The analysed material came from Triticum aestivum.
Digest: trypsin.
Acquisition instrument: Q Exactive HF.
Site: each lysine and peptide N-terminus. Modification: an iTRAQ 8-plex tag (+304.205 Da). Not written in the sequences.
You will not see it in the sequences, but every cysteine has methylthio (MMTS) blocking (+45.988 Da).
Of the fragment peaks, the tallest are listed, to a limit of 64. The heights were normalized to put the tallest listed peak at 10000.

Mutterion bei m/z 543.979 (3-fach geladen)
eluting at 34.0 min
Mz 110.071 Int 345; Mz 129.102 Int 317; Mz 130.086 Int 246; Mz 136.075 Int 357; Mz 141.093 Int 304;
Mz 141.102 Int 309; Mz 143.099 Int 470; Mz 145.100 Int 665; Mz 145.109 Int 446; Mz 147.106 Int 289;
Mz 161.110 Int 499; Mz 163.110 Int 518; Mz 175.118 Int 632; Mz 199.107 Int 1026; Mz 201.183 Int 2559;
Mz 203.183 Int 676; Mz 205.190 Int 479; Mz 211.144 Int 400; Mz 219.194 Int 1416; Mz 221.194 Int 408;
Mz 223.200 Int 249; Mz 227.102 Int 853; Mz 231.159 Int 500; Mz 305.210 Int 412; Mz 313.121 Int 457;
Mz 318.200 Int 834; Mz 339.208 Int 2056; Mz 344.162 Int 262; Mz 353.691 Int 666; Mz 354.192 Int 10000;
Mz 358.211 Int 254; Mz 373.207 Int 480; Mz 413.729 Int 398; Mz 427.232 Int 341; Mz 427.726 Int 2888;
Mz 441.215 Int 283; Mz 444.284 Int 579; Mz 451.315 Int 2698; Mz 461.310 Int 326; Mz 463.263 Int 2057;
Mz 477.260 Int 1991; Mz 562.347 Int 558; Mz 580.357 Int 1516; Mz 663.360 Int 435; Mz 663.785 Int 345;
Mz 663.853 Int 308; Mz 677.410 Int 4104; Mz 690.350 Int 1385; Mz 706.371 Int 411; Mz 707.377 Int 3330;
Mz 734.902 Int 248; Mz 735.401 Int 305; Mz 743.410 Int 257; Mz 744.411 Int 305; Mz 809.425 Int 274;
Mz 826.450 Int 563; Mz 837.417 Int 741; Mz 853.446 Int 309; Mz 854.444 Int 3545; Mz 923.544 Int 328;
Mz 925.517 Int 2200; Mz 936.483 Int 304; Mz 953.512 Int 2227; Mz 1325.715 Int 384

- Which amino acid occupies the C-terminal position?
  Lysine [K].

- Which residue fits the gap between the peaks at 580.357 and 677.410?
  A gap of 97.053 fits proline (P), residue mass 97.053.

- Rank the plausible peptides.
  RMDFVPEK (0.99)

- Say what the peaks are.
  199.107	PE-CO internal
227.102	PE internal
231.159	b1²⁺
305.210	cleaved tag
339.208	y3²⁺
354.192	b3²⁺
427.726	b4²⁺
451.315	y1
461.310	b1
477.260	b5²⁺
562.347	y2-H2O
580.357	y2
677.410	y3
690.350	b3-NH3
707.377	b3
826.450	a4
837.417	b4-NH3
854.444	b4
923.544	y5
925.517	a5
936.483	b5-NH3
953.512	b5

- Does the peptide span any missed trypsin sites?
  1, namely after R1.

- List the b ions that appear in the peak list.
  b1, b3, b4 and b5.

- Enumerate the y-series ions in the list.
  y1, y2, y3 and y5.

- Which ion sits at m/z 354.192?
  That peak, m/z 354.192, is b3²⁺: the first 3 residues (RMD), charge 2+.